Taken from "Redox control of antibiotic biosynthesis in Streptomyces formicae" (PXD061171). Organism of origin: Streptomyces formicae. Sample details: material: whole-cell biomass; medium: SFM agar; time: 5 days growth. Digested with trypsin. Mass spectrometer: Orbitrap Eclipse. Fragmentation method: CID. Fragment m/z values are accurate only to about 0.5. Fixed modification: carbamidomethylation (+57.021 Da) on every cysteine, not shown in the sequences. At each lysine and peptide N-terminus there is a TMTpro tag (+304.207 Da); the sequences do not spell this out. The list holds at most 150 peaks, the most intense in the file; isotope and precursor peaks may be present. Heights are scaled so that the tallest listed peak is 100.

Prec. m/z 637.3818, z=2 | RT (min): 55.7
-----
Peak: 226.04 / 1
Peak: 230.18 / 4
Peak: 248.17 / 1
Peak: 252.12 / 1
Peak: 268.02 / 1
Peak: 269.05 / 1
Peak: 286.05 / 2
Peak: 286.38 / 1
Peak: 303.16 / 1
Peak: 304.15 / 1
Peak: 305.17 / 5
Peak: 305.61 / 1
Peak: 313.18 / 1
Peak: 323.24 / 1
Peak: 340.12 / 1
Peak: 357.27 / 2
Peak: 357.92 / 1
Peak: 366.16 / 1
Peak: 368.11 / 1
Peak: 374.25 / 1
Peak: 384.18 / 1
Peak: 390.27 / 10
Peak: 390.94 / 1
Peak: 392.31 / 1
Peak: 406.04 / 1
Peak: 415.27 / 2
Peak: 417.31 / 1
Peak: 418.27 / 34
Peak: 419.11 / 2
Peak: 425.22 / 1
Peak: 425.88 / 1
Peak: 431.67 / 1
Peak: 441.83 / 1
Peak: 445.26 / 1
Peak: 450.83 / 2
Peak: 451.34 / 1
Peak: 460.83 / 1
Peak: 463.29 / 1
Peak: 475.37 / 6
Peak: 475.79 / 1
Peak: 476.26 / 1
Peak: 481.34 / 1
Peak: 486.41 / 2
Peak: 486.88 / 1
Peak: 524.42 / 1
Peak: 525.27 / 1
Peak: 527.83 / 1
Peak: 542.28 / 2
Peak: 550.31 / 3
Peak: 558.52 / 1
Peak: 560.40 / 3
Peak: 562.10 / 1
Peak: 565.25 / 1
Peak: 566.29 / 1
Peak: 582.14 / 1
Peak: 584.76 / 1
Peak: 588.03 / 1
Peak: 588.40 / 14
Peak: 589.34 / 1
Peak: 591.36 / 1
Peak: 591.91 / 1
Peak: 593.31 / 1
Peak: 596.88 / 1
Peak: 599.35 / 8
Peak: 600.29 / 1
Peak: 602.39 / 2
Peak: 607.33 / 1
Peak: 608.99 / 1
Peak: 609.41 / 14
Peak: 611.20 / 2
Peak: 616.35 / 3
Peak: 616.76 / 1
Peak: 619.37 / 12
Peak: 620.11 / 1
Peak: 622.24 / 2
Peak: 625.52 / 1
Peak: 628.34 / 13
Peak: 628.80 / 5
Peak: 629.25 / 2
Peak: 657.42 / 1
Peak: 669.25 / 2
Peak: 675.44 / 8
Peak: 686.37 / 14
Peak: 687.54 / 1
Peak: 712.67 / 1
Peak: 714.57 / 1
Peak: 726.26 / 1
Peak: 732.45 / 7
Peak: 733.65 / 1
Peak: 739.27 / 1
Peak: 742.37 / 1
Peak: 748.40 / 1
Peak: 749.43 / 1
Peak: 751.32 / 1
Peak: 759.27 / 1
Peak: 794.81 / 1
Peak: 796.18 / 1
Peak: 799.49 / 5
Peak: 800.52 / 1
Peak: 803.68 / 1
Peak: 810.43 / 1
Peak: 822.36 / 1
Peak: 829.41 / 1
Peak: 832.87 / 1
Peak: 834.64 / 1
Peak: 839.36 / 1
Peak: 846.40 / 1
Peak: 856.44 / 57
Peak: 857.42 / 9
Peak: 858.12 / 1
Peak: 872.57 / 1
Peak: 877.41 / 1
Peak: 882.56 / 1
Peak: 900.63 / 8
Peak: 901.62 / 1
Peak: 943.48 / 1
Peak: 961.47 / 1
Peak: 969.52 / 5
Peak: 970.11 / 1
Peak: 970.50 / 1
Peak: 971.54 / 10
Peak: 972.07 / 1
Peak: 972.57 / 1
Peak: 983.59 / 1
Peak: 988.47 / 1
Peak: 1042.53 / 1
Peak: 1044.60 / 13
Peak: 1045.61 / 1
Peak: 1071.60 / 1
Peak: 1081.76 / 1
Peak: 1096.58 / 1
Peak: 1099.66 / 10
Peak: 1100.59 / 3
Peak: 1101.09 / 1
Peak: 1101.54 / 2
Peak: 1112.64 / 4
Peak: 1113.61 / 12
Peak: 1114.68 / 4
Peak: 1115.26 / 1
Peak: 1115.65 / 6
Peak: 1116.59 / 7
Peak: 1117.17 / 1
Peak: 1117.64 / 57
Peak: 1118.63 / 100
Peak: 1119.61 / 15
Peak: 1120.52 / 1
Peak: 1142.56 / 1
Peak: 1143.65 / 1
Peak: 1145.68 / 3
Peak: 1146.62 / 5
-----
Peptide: IGLSGPAAQR (near certain)
Modified residues: only the fixed ones; Elemental formula: C49[13C]7H97N15[15N]2O16; Precursor mass error: +1.2 ppm; Bond coverage: 8 of 9; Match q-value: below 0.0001; Source protein: Cytochrome (KY5_7053c, A0A291QK38); Protein positions: 40-49
What each peak is: 599.35 (y6), 686.37 (y7), 799.49 (y8), 856.44 (y9), 418.27 (b1), 475.37 (b2), 588.40 (b3), 675.44 (b4), 732.45 (b5), 900.63 (b7), 971.54 (b8), 1099.66 (b9), 390.27 (a1), 560.40 (a3), 628.34 (precursor-H2O^2+), 419.11 (b1 isotope), 589.34 (b3 isotope), 600.29 (y6 isotope), 687.54 (y7 isotope), 733.65 (b5 isotope), 800.52 (y8 isotope), 857.42 (y9 isotope), 901.62 (b7 isotope), 1100.59 (b9 isotope)